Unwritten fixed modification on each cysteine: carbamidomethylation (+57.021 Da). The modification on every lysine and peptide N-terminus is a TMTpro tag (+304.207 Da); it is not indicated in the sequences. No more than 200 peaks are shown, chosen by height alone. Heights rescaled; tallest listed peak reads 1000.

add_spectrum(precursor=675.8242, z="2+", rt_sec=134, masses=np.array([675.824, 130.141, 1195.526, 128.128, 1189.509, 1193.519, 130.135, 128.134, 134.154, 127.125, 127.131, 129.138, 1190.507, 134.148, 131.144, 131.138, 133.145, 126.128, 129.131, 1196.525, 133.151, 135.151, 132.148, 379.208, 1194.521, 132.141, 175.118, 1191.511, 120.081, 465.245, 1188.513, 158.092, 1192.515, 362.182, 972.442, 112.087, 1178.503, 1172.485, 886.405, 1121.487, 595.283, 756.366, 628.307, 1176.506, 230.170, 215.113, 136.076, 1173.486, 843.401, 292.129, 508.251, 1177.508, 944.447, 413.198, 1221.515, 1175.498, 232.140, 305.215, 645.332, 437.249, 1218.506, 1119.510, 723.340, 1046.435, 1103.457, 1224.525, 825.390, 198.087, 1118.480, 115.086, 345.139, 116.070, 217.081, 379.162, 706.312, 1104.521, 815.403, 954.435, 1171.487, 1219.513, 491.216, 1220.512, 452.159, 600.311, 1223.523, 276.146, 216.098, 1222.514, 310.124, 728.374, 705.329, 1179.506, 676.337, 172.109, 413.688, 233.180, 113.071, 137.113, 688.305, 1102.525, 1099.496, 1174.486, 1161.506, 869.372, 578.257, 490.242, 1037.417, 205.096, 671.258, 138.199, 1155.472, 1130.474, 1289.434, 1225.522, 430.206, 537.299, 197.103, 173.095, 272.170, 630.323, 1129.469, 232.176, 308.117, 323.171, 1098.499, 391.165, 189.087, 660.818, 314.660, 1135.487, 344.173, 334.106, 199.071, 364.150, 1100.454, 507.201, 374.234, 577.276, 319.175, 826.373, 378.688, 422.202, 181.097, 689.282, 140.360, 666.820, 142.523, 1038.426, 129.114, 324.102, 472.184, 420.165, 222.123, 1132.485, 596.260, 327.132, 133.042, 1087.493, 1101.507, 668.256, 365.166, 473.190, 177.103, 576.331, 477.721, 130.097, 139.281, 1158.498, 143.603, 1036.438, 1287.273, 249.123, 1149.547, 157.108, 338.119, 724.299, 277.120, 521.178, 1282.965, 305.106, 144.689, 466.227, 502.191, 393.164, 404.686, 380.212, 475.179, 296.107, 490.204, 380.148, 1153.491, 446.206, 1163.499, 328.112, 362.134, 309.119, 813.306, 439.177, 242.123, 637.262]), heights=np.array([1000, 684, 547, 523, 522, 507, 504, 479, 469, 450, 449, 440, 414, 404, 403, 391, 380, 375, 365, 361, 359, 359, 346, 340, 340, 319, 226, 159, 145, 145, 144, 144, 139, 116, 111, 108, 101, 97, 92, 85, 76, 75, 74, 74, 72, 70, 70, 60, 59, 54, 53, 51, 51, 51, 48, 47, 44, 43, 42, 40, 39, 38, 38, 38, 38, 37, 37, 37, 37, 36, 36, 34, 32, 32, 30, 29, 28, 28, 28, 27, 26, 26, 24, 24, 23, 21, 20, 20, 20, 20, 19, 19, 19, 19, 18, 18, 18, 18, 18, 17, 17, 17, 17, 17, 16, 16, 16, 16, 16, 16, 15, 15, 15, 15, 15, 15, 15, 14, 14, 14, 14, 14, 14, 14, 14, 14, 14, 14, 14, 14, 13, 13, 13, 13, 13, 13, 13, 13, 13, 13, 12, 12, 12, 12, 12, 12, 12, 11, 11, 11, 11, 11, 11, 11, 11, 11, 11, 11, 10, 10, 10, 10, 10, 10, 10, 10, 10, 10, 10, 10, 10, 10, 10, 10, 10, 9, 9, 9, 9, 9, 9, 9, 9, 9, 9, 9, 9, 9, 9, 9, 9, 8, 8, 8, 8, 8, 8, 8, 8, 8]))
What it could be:
1. CYQSEFGR - firm
PTMs: only the fixed ones
Monoisotopic mass: 1349.6359 Da
Explained intensity: 66%
Backbone bonds with an ion: 7 of 7
Source protein: Annexin A7 (ANXA7, P20073)
Protein positions: 298-305
Taxon: Homo sapiens
Peak annotations: y1 = 175.118, y2 = 232.140, y3 = 379.208, y4 = 508.251, y5 = 595.283, y6 = 723.340, y7 = 886.405, b1 = 465.245, b2 = 628.307, b3 = 756.366, b4 = 843.401, b5 = 972.442, b6 = 1119.510, y1-18 = 157.108, y1-17 = 158.092, y2-17 = 215.113, y3-17 = 362.182, y4-18 = 490.242, y5-18 = 577.276, y5-17 = 578.257, y6-18 = 705.329, y6-17 = 706.312, y7-17 = 869.372, b4-18 = 825.390, b4-17 = 826.373, b5-18 = 954.435, b6-18 = 1101.507, a1 = 437.249, a2 = 600.311, a3 = 728.374, a4 = 815.403, a5 = 944.447, p-18^2 = 666.820, p^2 = 675.824, internal QSE-18 = 327.132, internal QSE = 345.139, internal SEF = 364.150, internal YQS = 379.162, imm(R-17) = 112.087, imm(F) = 120.081, imm(R) = 129.114, imm(C(cam)) = 133.042, imm(Y) = 136.076, tag ion = 305.215, reporter ion = 126.128, reporter ion = 127.125, reporter ion = 127.131, reporter ion = 128.128, reporter ion = 128.134, reporter ion = 129.131, reporter ion = 129.138, reporter ion = 130.135, reporter ion = 130.141, reporter ion = 131.138, reporter ion = 131.144, reporter ion = 132.141, reporter ion = 132.148, reporter ion = 133.145, reporter ion = 133.151, reporter ion = 134.148, reporter ion = 134.154, reporter ion = 135.151, y3 iso1 = 380.212

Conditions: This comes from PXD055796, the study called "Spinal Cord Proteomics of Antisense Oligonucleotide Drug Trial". Source organism: Homo sapiens. The sample: run type: fraction series; material: spinal cord tissue; extract: high-pH reversed-phase peptide fraction; fraction: 58. Digested with trypsin. The measurements used Orbitrap Astral as the mass spectrometer and HCD for fragmentation.